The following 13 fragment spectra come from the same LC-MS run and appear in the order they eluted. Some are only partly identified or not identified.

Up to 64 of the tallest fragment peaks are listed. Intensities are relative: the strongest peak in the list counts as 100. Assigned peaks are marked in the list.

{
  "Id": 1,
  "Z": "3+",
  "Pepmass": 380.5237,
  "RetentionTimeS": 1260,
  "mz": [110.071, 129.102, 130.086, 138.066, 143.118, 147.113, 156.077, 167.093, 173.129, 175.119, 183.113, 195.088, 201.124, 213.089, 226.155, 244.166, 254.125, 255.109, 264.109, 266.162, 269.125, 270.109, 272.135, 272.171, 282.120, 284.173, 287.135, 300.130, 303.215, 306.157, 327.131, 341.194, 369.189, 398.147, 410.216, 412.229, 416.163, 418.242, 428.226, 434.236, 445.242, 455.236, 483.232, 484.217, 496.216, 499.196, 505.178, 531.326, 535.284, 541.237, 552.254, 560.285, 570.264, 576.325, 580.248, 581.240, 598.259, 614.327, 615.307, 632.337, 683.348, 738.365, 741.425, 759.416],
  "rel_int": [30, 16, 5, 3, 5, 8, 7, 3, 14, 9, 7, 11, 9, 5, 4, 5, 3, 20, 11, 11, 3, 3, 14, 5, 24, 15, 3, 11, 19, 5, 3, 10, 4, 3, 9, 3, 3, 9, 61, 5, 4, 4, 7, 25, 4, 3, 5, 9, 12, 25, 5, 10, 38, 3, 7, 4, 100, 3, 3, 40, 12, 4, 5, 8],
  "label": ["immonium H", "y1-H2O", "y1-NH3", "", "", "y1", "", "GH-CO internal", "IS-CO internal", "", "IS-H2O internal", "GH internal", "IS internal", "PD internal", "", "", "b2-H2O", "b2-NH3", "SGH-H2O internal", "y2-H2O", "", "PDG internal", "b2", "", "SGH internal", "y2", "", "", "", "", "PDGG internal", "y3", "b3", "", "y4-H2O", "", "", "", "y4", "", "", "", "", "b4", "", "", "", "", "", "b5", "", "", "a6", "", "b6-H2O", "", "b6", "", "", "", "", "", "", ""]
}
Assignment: DRPDGGISGHK selected as M+1
Confidence in the match: fairly confident
Theoretical neutral mass: 1137.5527 Da
Share of listed intensity explained: 66%

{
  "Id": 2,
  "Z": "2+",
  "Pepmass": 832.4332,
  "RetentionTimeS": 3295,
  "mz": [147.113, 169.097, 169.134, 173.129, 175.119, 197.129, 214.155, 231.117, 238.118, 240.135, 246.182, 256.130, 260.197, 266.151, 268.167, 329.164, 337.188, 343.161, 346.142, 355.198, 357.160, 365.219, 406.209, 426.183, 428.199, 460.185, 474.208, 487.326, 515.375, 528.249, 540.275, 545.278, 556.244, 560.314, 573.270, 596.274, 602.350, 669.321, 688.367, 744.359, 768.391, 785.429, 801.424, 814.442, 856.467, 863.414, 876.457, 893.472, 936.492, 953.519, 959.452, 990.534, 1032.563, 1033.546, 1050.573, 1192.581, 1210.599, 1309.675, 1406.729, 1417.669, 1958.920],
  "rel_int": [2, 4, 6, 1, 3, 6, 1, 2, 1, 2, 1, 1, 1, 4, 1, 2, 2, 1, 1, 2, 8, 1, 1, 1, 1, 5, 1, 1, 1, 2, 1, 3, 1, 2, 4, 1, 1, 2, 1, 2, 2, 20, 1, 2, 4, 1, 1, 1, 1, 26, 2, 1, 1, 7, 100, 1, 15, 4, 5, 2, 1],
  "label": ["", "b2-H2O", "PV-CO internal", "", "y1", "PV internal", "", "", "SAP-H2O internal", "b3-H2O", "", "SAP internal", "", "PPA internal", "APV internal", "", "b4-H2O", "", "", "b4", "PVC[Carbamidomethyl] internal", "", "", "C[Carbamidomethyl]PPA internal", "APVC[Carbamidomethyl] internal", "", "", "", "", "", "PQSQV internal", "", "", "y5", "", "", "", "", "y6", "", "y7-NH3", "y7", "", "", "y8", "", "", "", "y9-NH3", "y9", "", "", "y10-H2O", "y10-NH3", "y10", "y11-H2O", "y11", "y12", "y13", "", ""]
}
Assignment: VSAPVC[Carbamidomethyl]PPAPQSQVAR
Confidence in the match: confident
Theoretical neutral mass: 1662.8512 Da
Precursor mass error: +0.4 ppm
Share of listed intensity explained: 82%
Peptide ends: one end was not made by the enzyme

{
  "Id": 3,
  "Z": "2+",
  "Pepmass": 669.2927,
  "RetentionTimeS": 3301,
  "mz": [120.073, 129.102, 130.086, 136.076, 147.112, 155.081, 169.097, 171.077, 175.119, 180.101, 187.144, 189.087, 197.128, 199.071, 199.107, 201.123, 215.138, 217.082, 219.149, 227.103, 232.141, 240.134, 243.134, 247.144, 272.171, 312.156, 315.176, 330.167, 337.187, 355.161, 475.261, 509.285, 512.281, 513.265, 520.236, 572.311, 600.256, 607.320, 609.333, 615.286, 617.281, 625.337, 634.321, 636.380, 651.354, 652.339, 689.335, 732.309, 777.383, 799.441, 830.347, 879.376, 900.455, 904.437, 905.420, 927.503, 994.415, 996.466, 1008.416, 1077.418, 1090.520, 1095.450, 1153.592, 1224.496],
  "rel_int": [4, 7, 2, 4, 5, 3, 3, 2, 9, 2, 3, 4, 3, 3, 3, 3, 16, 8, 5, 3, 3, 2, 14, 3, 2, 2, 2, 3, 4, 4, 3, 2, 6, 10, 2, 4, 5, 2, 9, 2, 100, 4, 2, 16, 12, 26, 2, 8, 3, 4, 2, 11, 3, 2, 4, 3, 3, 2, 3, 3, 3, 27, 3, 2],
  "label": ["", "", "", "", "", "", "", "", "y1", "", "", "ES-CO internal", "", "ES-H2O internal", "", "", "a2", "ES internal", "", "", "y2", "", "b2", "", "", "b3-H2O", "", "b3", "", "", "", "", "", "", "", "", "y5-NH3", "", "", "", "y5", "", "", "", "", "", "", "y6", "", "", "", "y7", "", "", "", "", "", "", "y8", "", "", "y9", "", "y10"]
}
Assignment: LESEFDPC[Carbamidomethyl]QGR
Confidence in the match: confident
Theoretical neutral mass: 1336.5718 Da
Precursor mass error: -0.7 ppm
Share of listed intensity explained: 52%
Peptide ends: one end was not made by the enzyme

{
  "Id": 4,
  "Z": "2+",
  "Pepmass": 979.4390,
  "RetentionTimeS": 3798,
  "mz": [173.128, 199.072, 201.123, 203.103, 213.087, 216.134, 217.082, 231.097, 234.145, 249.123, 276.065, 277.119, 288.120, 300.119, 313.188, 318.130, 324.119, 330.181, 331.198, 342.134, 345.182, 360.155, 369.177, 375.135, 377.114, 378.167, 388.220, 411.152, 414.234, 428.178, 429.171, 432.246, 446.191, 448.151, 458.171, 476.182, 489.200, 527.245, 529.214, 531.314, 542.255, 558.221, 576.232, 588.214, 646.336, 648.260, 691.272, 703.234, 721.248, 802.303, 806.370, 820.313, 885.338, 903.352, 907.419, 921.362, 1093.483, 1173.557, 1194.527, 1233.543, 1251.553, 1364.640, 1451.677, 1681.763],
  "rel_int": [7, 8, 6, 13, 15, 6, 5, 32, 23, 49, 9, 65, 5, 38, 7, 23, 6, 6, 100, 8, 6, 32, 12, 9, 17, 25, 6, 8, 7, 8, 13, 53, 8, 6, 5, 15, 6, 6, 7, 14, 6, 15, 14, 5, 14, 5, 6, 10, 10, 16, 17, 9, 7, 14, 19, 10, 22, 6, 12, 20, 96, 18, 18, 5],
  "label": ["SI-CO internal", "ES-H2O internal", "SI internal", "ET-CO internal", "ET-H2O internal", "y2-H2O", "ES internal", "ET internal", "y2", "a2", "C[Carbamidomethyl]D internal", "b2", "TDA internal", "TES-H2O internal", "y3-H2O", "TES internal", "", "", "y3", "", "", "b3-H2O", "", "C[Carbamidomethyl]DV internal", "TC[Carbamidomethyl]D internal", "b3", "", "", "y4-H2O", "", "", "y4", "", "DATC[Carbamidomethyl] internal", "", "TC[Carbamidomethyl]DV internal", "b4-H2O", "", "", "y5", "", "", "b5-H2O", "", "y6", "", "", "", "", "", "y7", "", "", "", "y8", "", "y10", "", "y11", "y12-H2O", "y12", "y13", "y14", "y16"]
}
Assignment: FETESIGTDATC[Carbamidomethyl]DVTPSK
Confidence in the match: confident
Theoretical neutral mass: 1956.8623 Da
Precursor mass error: +0.6 ppm
Share of listed intensity explained: 80%
Peptide ends: one end was not made by the enzyme

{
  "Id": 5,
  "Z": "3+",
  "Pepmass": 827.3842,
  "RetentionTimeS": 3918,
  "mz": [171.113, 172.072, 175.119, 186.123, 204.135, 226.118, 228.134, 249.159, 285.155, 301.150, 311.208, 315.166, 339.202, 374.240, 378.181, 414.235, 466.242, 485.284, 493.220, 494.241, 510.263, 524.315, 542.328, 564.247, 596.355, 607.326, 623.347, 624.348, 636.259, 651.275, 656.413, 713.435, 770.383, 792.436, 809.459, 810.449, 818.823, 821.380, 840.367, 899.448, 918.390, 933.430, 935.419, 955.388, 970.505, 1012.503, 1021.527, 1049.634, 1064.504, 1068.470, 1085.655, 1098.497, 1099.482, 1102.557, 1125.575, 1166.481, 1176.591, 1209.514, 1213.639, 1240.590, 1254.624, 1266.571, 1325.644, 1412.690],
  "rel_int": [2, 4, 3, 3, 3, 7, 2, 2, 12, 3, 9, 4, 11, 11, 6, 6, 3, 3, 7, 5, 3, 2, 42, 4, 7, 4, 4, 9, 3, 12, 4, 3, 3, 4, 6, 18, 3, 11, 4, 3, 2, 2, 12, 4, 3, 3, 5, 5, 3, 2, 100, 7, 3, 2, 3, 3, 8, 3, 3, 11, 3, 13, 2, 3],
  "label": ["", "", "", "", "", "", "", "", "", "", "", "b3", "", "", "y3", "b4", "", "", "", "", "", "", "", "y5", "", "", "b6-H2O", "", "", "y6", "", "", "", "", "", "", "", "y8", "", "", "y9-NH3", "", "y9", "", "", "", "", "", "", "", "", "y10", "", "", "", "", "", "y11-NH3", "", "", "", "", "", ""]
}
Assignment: LSNVQVEGPDSQQYNGLSADC[Carbamidomethyl]AK
Confidence in the match: fairly confident
Theoretical neutral mass: 2479.1285 Da
Precursor mass error: +0.9 ppm
Share of listed intensity explained: 15%

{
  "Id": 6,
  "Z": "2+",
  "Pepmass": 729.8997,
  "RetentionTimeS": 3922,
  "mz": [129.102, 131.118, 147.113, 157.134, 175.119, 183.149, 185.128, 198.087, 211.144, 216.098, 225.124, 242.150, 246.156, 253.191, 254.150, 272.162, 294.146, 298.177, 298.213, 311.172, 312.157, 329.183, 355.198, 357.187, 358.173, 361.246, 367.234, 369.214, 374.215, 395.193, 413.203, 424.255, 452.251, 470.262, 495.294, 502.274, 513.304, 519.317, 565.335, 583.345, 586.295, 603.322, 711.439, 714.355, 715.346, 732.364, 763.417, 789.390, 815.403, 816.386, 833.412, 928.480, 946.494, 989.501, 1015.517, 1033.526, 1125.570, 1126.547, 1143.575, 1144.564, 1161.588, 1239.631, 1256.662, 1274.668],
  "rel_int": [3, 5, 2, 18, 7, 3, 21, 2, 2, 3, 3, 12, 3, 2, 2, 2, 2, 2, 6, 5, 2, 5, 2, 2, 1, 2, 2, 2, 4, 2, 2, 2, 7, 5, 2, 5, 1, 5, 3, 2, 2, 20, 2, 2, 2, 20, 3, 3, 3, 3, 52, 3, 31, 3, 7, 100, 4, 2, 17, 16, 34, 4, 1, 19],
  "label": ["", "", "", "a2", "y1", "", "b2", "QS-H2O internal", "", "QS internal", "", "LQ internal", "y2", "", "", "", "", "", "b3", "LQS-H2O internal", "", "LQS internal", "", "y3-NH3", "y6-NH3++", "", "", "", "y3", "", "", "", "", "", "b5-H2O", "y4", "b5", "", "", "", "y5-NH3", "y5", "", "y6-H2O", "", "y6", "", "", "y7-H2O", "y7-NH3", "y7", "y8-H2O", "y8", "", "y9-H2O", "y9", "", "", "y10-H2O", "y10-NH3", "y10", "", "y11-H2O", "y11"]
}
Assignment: AILQSLTETQQAR
Confidence in the match: confident
Theoretical neutral mass: 1457.7838 Da
Precursor mass error: +0.7 ppm
Share of listed intensity explained: 84%
Peptide ends: one end was not made by the enzyme

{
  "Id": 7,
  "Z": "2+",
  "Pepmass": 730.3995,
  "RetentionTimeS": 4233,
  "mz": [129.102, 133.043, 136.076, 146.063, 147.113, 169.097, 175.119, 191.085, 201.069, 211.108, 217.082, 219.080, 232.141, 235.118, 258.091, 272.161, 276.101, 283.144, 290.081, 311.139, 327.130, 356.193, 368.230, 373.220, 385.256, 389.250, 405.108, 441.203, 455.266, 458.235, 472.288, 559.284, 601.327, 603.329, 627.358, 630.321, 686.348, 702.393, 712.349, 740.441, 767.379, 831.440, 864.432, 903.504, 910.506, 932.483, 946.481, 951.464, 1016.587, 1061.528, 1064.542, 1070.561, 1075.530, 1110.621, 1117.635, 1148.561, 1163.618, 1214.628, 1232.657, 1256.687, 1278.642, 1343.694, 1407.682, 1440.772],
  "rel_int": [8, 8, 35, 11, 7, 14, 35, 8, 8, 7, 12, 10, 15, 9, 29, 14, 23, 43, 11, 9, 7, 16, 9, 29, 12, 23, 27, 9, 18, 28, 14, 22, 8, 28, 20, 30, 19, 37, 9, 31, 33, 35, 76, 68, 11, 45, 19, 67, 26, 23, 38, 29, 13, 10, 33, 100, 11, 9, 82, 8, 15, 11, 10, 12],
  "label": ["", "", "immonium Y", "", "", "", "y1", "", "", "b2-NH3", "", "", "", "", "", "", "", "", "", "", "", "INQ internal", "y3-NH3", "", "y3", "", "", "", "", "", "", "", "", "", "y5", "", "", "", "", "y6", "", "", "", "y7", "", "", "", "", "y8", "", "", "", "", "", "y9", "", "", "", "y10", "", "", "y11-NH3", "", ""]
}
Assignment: VQDTLYINQPLR
Confidence in the match: leaning

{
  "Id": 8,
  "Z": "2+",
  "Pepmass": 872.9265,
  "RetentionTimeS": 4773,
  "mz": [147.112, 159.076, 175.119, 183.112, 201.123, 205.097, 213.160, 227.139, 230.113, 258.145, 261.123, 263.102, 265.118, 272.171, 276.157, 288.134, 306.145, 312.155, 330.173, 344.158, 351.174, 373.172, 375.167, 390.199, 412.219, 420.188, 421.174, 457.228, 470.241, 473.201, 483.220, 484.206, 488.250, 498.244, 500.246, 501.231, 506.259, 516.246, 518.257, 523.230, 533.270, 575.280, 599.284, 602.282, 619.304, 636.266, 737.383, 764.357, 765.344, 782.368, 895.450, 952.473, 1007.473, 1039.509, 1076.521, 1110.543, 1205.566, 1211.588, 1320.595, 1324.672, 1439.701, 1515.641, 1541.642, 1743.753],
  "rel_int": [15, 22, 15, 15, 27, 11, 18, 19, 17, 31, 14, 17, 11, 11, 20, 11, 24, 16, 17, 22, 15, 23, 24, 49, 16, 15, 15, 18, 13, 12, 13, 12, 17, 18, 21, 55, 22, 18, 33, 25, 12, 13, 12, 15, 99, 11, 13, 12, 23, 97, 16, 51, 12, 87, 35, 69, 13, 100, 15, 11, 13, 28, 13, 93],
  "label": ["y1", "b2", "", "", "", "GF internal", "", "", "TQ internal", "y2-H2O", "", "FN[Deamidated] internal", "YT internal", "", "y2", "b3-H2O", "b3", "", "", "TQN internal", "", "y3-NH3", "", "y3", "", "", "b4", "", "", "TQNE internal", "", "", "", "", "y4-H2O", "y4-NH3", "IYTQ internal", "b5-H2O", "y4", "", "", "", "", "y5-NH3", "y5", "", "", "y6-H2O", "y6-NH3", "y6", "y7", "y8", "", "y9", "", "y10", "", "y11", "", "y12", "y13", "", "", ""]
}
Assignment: TGFN[Deamidated]LTASGIYTQNEK
Confidence in the match: leaning
Alternatives: TGFNLTASGIYTQNEK selected as M+1, doubtful
Deamidation and a 13C precursor both add about 1 Da.

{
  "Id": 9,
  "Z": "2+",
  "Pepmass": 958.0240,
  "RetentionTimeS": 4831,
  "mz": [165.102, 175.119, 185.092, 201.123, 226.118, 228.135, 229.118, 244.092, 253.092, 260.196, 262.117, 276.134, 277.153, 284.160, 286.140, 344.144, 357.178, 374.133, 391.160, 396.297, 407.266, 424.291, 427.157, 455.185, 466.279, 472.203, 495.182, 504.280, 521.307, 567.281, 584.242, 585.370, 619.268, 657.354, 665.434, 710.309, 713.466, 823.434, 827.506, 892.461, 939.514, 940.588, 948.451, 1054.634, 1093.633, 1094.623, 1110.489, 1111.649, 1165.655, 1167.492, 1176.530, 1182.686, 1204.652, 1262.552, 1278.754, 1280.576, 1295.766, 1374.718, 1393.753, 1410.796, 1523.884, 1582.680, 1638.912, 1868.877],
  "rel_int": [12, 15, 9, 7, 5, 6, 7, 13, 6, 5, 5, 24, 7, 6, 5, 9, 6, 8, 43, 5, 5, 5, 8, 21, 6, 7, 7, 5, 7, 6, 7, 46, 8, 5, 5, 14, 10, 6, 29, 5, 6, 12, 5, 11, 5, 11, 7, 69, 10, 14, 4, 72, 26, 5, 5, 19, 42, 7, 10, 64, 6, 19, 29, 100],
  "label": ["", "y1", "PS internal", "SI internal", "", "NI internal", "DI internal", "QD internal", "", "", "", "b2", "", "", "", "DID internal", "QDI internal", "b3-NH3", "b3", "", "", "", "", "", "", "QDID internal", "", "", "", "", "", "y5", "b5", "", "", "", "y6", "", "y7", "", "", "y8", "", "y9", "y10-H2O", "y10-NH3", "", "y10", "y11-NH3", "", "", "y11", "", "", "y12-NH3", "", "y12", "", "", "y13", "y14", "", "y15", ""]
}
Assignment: FQDIDLAGNINKPSILR selected as M+1
Confidence in the match: confident
Theoretical neutral mass: 1913.0371 Da
Share of listed intensity explained: 60%

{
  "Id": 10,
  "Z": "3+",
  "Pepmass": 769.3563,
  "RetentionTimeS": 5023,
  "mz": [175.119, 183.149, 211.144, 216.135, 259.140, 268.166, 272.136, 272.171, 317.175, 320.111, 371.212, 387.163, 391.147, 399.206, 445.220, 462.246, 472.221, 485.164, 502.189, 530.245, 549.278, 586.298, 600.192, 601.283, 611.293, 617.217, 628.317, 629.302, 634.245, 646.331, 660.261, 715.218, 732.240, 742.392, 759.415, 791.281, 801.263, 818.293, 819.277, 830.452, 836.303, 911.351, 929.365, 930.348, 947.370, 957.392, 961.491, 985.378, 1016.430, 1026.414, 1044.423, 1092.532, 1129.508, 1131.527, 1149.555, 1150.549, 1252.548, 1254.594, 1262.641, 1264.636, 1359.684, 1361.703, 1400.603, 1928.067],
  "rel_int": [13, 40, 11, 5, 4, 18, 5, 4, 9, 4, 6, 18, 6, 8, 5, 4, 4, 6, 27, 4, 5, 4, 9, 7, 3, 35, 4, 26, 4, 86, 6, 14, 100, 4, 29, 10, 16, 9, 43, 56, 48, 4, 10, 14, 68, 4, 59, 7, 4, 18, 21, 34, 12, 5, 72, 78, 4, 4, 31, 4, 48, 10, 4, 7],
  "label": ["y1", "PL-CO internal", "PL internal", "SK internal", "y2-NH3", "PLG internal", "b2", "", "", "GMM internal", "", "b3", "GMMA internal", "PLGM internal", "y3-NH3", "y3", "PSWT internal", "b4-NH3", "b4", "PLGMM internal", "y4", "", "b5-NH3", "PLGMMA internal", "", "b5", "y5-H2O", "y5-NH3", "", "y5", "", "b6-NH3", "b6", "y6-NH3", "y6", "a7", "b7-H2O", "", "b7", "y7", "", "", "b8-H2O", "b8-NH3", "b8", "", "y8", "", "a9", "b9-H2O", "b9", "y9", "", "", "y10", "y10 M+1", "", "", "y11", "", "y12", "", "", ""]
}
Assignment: RDDDDDSKPLGMMALPSWTR
Confidence in the match: leaning

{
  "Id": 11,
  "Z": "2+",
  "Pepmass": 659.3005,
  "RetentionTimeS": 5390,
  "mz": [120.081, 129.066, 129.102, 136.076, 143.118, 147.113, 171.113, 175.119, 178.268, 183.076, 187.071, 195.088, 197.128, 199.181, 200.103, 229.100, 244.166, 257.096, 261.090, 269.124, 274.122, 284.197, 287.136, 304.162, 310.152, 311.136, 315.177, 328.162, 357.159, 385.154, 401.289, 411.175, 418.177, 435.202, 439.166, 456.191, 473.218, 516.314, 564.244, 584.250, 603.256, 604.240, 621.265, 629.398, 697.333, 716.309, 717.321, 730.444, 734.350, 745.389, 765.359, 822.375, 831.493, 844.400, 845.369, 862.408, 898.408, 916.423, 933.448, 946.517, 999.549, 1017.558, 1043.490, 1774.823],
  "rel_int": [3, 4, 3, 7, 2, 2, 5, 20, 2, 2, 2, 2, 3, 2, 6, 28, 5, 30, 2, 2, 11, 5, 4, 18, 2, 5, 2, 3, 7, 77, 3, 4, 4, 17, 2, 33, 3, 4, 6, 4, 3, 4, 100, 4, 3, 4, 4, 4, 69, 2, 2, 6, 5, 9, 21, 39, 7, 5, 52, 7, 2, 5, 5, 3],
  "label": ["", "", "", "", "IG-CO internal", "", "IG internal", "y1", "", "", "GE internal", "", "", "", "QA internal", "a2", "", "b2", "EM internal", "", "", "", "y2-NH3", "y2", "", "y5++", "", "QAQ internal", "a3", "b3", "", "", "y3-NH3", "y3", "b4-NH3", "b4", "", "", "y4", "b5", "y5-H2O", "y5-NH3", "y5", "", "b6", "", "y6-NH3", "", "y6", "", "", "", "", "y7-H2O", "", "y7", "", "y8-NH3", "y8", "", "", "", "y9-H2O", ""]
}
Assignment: C[Pyro-carbamidomethyl]LQAQIGEMER
Confidence in the match: leaning

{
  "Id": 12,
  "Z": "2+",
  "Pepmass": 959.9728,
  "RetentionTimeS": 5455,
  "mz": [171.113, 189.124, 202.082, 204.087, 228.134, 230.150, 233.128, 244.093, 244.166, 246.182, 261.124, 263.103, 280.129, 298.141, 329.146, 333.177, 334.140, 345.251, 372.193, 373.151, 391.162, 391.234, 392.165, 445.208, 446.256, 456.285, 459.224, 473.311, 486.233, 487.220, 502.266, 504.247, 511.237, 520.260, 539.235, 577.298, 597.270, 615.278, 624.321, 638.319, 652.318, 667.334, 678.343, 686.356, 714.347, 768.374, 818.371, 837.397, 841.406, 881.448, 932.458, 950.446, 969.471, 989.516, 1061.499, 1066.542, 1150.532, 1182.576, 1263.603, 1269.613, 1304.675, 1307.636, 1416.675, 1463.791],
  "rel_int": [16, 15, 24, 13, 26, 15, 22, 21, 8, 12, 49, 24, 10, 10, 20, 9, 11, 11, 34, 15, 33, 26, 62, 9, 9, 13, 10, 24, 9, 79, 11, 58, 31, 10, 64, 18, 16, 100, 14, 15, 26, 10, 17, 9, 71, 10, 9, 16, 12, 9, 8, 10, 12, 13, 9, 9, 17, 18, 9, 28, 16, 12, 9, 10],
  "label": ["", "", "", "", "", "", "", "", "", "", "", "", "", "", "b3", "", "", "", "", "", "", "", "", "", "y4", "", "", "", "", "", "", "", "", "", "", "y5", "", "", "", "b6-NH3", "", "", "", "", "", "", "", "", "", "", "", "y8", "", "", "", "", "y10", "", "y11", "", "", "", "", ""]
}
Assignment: QAEINVLAEQMNMGLEK selected as M+1
Confidence in the match: doubtful
Alternatives: QAEIN[Deamidated]VLAEQMNMGLEK, doubtful
Deamidation and a 13C precursor both add about 1 Da.

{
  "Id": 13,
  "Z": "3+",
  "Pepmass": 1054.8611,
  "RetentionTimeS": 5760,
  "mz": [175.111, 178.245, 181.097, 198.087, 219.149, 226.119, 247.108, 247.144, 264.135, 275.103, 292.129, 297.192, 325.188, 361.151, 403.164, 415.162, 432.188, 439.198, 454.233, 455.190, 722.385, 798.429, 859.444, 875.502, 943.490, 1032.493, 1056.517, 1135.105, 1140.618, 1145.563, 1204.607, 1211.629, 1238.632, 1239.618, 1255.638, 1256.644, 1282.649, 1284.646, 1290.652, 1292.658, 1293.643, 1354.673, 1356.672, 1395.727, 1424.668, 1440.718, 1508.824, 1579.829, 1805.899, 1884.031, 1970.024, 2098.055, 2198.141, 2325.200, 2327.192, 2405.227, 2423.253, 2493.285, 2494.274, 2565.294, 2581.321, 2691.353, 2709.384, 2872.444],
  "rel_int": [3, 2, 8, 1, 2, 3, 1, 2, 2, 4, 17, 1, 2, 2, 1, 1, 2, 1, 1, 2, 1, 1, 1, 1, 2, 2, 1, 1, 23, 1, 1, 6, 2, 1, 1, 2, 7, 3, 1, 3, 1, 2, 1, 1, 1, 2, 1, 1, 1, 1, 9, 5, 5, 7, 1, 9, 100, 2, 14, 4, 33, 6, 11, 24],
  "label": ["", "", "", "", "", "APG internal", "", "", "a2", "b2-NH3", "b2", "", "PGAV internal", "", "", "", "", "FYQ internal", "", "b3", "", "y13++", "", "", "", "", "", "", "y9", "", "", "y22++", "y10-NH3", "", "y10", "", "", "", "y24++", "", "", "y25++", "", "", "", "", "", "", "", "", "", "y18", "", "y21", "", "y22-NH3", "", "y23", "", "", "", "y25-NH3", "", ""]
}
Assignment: YQYQSAPGAVETNSAALRDPVFYQFIAR
Confidence in the match: fairly confident
Theoretical neutral mass: 3161.5570 Da
Precursor mass error: +1.4 ppm
Share of listed intensity explained: 26%
Peptide ends: one end was not made by the enzyme

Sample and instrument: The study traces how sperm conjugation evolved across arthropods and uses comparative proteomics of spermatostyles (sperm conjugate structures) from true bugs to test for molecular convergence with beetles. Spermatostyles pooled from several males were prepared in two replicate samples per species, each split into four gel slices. Conditions of this sample: organism: Cuerna striata; material: spermatostyles (pooled from several males); extract: SDS-PAGE gel slice, in-gel tryptic digest; fraction: gel slice 2. Protein cleavage by trypsin. Acquisition was done on Orbitrap Fusion Lumos.